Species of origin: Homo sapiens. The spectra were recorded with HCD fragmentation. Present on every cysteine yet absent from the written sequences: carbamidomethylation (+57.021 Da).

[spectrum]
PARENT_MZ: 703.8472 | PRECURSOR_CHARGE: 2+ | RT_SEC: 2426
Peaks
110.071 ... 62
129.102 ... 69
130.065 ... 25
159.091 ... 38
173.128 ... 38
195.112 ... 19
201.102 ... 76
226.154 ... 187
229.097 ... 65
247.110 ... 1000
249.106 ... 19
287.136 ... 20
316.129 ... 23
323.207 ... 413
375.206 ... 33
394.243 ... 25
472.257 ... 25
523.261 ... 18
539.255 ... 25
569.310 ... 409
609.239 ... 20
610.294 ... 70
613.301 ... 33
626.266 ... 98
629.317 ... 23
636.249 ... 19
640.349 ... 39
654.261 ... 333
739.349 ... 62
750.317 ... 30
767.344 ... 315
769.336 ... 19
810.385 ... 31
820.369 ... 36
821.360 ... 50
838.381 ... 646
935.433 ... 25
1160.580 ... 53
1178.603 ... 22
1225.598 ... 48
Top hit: (ac)-WSSNHLAPPKPM
Match confidence: 99%
Alternatives: -
Modifications: acetylation on the N-terminus
Chemical formula: C64H95N17O17S
Calculated monoisotopic mass: 1405.6813 Da
Precursor error: -1.0 ppm
Matched intensity: 91%
Bonds covered: 9 of 11
Peak annotations:
- 110.071: immonium H
- 159.091: immonium W
- 195.112: internal PP
- 201.102: a1
- 226.154: internal PK
- 229.097: b1
- 247.110: y2
- 316.129: b2
- 323.207: internal PPK
- 375.206: y3
- 394.243: internal APPK
- 472.257: y4
- 569.310: y5
- 626.266: a5
- 629.317: b11^2+
- 636.249: b5-H2O
- 640.349: y6
- 654.261: b5
- 739.349: a6
- 750.317: b6-NH3
- 767.344: b6
- 810.385: a7
- 820.369: b7-H2O
- 821.360: b7-NH3
- 838.381: b7
- 935.433: b8
- 1160.580: b10
- 1178.603: y11